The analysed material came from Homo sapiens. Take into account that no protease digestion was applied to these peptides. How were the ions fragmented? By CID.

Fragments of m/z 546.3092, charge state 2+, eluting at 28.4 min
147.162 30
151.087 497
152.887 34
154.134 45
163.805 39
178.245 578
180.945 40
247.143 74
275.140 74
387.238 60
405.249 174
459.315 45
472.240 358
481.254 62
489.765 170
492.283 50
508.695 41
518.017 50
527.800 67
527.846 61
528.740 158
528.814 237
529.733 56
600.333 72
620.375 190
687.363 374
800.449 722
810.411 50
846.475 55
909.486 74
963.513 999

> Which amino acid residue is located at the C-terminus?
Leucine or isoleucine, i.e. L/I.

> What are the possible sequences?
KYISKPENL
Confidence: 99%

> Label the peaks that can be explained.
- y(4), 472.240
- y(5), 600.333
- y(6), 687.363
- y(7), 800.449
- y(8), 963.513
- b(3), 405.249
- b(4), 492.283
- b(5), 620.375
- b(7), 846.475
- b(2)-NH3, 275.140
- b(3)-H2O, 387.238

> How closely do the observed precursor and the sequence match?
Using the theoretical m/z of 546.3084, one obtains an error of +1.5 ppm.

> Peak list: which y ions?
y4, y5, y6, y7 and y8.

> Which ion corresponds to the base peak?
What appears at m/z 963.513 is y(8), namely the last 8 residues (YISKPENL), charge 1+.